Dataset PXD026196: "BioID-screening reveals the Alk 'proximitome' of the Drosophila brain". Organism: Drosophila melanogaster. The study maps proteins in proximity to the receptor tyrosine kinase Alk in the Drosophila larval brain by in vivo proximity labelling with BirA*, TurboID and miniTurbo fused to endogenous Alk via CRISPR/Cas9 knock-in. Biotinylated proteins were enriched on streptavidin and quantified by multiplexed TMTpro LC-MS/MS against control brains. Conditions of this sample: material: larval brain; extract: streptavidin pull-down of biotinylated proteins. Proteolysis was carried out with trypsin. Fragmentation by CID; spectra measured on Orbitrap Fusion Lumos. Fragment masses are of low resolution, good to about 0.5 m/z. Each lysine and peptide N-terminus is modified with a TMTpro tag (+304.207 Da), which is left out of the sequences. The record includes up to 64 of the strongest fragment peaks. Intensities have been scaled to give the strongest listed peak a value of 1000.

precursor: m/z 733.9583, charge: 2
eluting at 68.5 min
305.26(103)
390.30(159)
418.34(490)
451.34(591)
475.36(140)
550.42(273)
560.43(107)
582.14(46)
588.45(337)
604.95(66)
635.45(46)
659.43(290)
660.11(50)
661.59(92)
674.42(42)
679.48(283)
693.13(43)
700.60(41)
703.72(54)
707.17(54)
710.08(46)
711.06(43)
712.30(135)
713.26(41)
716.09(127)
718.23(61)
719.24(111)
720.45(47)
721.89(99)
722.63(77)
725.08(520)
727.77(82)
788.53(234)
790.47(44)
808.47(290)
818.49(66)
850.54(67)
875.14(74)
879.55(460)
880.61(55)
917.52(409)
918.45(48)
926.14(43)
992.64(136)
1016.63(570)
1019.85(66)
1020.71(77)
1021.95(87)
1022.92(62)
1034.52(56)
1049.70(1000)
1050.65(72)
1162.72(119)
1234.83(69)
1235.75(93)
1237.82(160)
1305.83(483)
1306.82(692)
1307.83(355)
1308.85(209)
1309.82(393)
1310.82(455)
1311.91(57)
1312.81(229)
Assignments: y1 = 451.34, y2 = 550.42, y3 = 679.48, y4 = 808.47, y5 = 879.55, y6 = 992.64, y7 = 1049.70, b1 = 418.34, b2 = 475.36, b3 = 588.45, b4 = 659.43, b5 = 788.53, b6 = 917.52, b7 = 1016.63, y4-H2O = 790.47, a1 = 390.30, a3 = 560.43, parent-H2O^2 = 725.08, y5+i = 880.61, b6+i = 918.45, y7+i = 1050.65
Best candidate: IGLAEEVK, probability 99%
PTMs: only the fixed ones
Theoretical neutral mass: 1465.9001 Da
Error: +1.3 ppm
Explained intensity: 55%
Source protein: Acetyl-CoA carboxylase, isoform A (Acc, A1Z784)
Protein's organism: Drosophila melanogaster
Neutral mass: 1465.902 Da
Residues whose order the peaks leave open: none